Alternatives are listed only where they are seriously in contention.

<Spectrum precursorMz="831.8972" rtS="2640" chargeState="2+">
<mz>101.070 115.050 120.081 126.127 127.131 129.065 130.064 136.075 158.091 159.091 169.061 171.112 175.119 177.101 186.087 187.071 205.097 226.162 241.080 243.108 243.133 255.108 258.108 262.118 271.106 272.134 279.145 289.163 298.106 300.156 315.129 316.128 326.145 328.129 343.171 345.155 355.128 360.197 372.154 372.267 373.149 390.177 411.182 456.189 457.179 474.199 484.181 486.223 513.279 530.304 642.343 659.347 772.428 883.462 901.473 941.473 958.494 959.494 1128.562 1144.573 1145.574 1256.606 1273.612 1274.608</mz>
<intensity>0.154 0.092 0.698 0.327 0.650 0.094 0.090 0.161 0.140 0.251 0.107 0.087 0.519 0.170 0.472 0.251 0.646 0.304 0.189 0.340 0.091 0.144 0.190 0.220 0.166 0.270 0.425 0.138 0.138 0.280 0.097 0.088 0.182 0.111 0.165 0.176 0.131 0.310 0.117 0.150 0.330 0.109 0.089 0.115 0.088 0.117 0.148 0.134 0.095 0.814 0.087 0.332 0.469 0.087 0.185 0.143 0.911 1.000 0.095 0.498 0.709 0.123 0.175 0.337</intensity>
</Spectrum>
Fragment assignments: y9 isotope = 959.49; y9 = 958.49; y5 = 530.30; imm(F) = 120.08; b2 = 205.10; y1 = 175.12; y10 = 1144.57; int. GQ = 186.09; y7 = 772.43; int. GGQ = 243.11; y6 = 659.35; b4-17 = 373.15; y3 = 360.20; int. GEL = 300.16; y2-17 = 272.13; imm(W) = 159.09; int. GE = 187.07; b3 = 262.12; int. QE = 258.11; y8 = 901.47; y11 = 1273.61; a2 = 177.10; y3-17 = 343.17; imm(Q) = 101.07; y9-17 = 941.47; y1-17 = 158.09; y2 = 289.16; int. GGQE = 372.15; b4 = 390.18; int. GE-18 = 169.06; int. GQE = 315.13; y5-17 = 513.28; int. GG = 115.05; int. EL = 243.13; int. EW = 316.13; int. GI = 171.11; y8-18 = 883.46
Assignment: FGGQEWGELEGIANR
Confidence: confident, 99%
Formula: C73H107N21O24; Monoisotopic mass: 1661.7798 Da; Explained intensity: 67%; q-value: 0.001; Organism: Actinosynnema pretiosum; Neutral mass: 1661.780 Da; Order taken from the database: F1-G2, G11-I12

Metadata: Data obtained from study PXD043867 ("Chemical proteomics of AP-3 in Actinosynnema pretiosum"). Sample from Actinosynnema pretiosum. The study asks which proteins of the ansamitocin P-3 (AP-3) producer Actinosynnema pretiosum bind its own product. Cell lysates were photo-crosslinked with an AP-3-derived diazirine-alkyne probe (QG-YNE) or a control probe lacking AP-3 (dead-YNE), enriched on streptavidin, and compared by TMT 2-plex in three assays with different UV exposure times. Mycelial lysate incubated with probe, UV 365 nm crosslinking, click to biotin-azide, streptavidin enrichment, on-bead trypsin digestion, TMT 126 (dead-YNE) / 127 (QG-YNE) labelling; nanoLC PepMap C18, Orbitrap Fusion Lumos. Experimental condition: strain: ATCC 31280; material: mycelium cell lysate; genotype: wild type; extract: photoaffinity probe pull-down, streptavidin enrichment; tmt mix: dead-YNE control probe (126) and QG-YNE AP-3 probe (127). enzyme=trypsin. The peptide ions were fragmented by HCD; the mass spectrometer was Orbitrap Fusion Lumos.